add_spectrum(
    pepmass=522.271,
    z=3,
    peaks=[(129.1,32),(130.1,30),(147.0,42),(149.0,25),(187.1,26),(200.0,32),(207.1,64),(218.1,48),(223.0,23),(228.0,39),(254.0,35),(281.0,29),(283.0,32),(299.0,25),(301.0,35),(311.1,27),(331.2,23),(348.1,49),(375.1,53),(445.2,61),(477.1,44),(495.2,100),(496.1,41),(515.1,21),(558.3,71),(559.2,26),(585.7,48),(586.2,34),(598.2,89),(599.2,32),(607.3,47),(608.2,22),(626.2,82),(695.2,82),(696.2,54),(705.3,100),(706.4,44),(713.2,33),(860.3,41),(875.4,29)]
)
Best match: RPGPSMSM(ox)FLNIAK, very high, 99%
Explained intensity: 51%
Bonds covered: 11 of 13
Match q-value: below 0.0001
Protein match: Uncharacterized protein (Tery_3548, Q10YP0)
Protein positions: 145-158
Residues the ladder does not order: R1-P2, P4-S5
Assignments:
147.0  y1
218.1  y2
331.2  y3
445.2  y4
223.0  y4(2+)
558.3  y5
705.3  y6
254.0  b2
311.1  b3
495.2  b5
626.2  b6
713.2  b7
860.3  b8
200.0  y2-H2O
477.1  b5-H2O
129.1  a1 or y1-H2O
496.1  b5 13C
559.2  y5 13C
706.4  y6 13C

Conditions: Organism of origin: Trichodesmium erythraeum IMS101. Sample conditions: strain: IMS101. Cleavage enzyme: trypsin. The experiment used Orbitrap Fusion as its mass spectrometer. Fragment tolerance: 0.5 m/z.